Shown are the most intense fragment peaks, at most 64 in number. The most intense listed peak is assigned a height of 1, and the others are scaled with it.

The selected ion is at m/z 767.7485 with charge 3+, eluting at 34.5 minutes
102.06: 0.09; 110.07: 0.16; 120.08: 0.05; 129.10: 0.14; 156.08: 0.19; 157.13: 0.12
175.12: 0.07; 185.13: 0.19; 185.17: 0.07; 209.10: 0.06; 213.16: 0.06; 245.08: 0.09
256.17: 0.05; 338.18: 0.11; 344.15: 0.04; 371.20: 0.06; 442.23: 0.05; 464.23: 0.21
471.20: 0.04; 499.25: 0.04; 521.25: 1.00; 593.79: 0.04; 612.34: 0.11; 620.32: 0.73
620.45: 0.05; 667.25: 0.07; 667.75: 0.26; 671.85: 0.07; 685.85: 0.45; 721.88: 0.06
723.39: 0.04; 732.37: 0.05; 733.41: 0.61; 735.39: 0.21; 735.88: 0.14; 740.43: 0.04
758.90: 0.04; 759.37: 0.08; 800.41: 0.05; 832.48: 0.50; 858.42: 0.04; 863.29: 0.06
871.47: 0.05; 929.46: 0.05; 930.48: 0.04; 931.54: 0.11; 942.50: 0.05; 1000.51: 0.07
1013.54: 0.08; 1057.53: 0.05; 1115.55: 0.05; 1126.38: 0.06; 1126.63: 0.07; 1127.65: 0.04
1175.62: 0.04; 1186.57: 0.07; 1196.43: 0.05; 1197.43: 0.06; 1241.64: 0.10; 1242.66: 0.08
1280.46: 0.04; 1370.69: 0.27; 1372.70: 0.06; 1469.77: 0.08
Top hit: ALADAGLKASDIDEVVLVGGMTR - 0.99
Mods: none
Chemical formula: C98H169N27O34S
Precursor mass error: +8.3 ppm
Bonds covered: 17 of 22
Source protein: Chaperone protein DnaK (dnaK, A0A4P6HJ80)
Precursor neutral mass: 2300.224 Da
Ion assignments: 175.12 y1; 464.23 y4; 521.25 y5; 620.32 y6; 733.41 y7; 832.48 y8; 931.54 y9; 1175.62 y11; 185.13 b2; 256.17 b3; 371.20 b4; 442.23 b5; 499.25 b6; 612.34 b7; 740.43 b8; 1013.54 b11; 1126.63 b12; 1241.64 b13; 1370.69 b14; 685.85 b14++; 1469.77 b15; 735.39 b15++; 157.13 a2; 185.17 int. VL-CO; 213.16 int. VL; 245.08 int. DE; 102.06 immonium E

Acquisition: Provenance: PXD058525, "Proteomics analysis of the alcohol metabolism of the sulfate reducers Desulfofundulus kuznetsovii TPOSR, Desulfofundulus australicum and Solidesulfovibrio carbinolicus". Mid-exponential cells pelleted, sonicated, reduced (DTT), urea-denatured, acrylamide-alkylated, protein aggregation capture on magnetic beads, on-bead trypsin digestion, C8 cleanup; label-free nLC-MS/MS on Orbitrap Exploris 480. The digesting enzyme was trypsin. MS instrument: Orbitrap Exploris 480 | fragmentation: HCD.